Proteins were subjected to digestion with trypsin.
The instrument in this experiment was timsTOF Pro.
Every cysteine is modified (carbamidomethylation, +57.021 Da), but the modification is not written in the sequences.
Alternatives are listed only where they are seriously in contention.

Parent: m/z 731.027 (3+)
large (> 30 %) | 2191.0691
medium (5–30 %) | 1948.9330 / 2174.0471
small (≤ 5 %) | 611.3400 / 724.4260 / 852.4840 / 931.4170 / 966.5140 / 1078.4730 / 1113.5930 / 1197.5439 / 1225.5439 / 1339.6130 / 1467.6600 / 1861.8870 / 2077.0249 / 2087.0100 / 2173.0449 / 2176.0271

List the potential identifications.
NKSEDKNDFFNGALSLTYK
Match probability: 99%

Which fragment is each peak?
y5 (611.3400); y6 (724.4260); y8 (852.4840); b8 (931.4170); y9 (966.5140); b9 (1078.4730); y10 (1113.5930); b10 (1225.5439); b11 (1339.6130); b13 (1467.6600); y16 (1861.8870); y17 (1948.9330); y18 (2077.0249); p (2191.0691)

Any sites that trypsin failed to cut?
Cleavage was missed after K2 and K6, for a total of 2.

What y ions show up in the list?
y5, y6, y8, y9, y10, y16, y17 and y18.